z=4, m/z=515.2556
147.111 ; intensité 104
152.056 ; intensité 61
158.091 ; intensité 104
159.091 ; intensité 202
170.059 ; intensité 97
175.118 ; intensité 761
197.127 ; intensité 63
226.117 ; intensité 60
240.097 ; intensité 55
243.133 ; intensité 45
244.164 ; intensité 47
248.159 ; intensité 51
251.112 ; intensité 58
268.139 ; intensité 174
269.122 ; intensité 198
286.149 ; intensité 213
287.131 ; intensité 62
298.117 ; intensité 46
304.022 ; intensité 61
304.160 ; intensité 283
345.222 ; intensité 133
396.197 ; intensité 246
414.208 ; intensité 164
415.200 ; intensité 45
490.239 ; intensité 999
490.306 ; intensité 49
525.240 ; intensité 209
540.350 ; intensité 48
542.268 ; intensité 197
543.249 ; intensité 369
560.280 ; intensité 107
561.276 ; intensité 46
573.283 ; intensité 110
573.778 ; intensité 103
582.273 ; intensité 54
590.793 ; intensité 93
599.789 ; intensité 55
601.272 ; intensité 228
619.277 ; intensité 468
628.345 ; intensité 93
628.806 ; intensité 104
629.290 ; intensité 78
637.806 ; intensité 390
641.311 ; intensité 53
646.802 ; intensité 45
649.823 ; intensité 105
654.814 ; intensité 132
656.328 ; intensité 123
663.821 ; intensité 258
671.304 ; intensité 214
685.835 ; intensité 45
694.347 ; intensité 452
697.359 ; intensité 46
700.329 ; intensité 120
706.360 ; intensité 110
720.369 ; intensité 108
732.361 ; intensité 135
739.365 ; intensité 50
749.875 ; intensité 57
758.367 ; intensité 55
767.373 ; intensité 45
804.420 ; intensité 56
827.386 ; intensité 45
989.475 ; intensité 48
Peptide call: ERQEQLEREQLEWER (firm)
PTMs: none
Molecular formula: C86H136N28O31
Calculated monoisotopic mass: 2056.9926 Da
Precursor error: +0.3 ppm
Bond coverage: 13 of 14
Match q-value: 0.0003
Taxon: Homo sapiens
Observed mass: 2056.993 Da
Order not fixed by the main ion series: E1-R2
Explained peaks: y1 +R 175.118; y2 +E 304.160; y3 +W 490.239; y4 +E 619.277; y5 +L 732.361; y7 +EQ 989.475; y8(2+) +R 573.283; y9(2+) +E 637.806; y10(2+) +L 694.347; y11(2+) +Q 758.367; b2 +ER 286.149; b3 +Q 414.208; b4 +E 543.249; b5 +Q 671.304; b9(2+) 599.789; b10(2+) +Q 663.821; b11(2+) +L 720.369; y1-NH3 158.091; y2-NH3 287.131; y4-H2O 601.272; y9-H2O(2+) 628.806; y9-NH3(2+) 629.290; y10-NH3(2+) 685.835; y11-NH3(2+) 749.875; b2-H2O 268.139; b2-NH3 269.122; b3-H2O 396.197; b4-H2O 525.240; b6-NH3 767.373; b9-H2O(2+) 590.793; b10-H2O(2+) 654.814; int LE 243.133; int RQEQ 542.268; Imm-W 159.091

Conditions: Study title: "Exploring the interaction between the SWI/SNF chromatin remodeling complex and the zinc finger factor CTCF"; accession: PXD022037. Biological source: Homo sapiens. Sample details: strain: WiT49; material: cell lysate immunoprecipitate; genotype: CTCF overexpression; treatment: anti-CTCF immunoprecipitation; lysate pretreatment: Benzonase. Peptides were generated by digestion with trypsin. Which instrument and fragmentation? Q Exactive HF and HCD.